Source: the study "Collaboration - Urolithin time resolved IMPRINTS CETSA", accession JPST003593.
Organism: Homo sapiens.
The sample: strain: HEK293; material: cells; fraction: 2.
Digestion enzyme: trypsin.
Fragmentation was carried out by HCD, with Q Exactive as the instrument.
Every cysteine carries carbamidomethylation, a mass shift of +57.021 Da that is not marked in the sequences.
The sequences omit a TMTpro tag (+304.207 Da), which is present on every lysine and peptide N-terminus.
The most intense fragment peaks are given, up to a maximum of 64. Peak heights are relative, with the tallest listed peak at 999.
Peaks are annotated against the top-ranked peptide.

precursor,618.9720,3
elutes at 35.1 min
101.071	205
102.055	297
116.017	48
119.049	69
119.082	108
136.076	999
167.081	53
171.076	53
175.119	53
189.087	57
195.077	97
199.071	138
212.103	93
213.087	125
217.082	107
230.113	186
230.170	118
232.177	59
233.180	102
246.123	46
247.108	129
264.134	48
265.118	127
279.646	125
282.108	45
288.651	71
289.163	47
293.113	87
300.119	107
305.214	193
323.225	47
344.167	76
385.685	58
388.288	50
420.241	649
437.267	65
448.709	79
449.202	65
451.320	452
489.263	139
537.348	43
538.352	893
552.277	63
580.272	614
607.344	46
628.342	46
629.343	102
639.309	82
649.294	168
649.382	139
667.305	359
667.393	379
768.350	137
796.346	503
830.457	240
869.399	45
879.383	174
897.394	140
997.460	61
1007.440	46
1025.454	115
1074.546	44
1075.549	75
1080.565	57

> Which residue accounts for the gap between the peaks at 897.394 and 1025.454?
Observed difference: 128.060. Matching residue: glutamine (Q). Residue mass: 128.059.

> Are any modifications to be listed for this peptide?
Yes, as follows: deamidation on N1.

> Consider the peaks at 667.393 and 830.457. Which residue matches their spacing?
A gap of 163.064 fits tyrosine (Y), residue mass 163.063.

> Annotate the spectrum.
451.32 is y1 +K, 538.35 is y2 +S, 667.39 is y3 +E, 830.46 is y4 +Y, 420.24 is b1 +N[Deamidated], 580.27 is b2 +C, 667.31 is b3 +S, 796.35 is b4 +E, 897.39 is b5 +T, 1025.45 is b6 +Q, 649.38 is y3-H2O, 649.29 is b3-H2O, 879.38 is b5-H2O, 1007.44 is b6-H2O, 552.28 is a2, 639.31 is a3, 768.35 is a4, 869.40 is a5, 997.46 is a6, 189.09 is internal SE-CO, 199.07 is internal SE-H2O, 212.10 is internal TQ-H2O, 217.08 is internal SE, 230.11 is internal TQ, 265.12 is internal YE-CO, 293.11 is internal YE, 101.07 is Imm-Q, 102.06 is Imm-E, 136.08 is Imm-Y, 305.21 is cleaved tag

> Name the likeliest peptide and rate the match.
N[Deamidated]CSETQYESK
Estimated probability: 99%
Runners-up: none found

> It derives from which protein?
14-3-3 protein gamma (YWHAG, P61981), residues 111 to 120.

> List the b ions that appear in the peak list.
b1, b2, b3, b4, b5 and b6.

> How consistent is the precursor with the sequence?
-1.1 ppm, based on a calculated m/z of 618.9727.